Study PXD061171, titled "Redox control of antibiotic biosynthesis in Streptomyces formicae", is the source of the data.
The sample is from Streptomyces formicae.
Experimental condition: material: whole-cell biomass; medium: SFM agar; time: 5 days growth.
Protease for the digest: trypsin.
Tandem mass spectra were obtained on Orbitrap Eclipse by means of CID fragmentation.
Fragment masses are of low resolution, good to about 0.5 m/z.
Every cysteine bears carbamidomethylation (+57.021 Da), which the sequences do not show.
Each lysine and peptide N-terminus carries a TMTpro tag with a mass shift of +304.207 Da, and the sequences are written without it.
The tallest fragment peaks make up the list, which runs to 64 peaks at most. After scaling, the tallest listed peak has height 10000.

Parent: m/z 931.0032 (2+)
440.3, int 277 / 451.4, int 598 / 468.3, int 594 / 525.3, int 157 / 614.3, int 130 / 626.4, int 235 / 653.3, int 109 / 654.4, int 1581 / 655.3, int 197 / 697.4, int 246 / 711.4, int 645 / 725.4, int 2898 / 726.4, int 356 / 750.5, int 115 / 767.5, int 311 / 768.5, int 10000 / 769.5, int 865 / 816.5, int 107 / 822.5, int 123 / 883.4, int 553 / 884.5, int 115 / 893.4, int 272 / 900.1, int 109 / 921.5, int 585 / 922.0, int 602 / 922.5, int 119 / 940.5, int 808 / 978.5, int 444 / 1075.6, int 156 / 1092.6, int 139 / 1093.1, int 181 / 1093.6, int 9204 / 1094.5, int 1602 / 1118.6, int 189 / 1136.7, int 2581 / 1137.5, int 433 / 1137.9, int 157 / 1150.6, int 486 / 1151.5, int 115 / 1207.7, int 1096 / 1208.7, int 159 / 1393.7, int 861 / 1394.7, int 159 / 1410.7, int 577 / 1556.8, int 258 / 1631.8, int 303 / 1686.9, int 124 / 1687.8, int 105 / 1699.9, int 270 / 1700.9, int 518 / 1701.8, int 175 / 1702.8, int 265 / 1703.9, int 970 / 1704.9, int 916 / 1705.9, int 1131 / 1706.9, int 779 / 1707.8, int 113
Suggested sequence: YRERSPIEHVDR (confidence 0.40)
Measured neutral mass: 1859.992 Da
Peaks accounted for:
768.5 y6
1393.7 y11
697.4 y11^2
468.3 b1
1093.6 b6
1686.9 b11
978.5 b5-H2O
440.3 a1
725.4 a3
922.0 prec-H2O^2
769.5 y6 13C
1094.5 b6 13C
1394.7 y11 13C
1687.8 b11 13C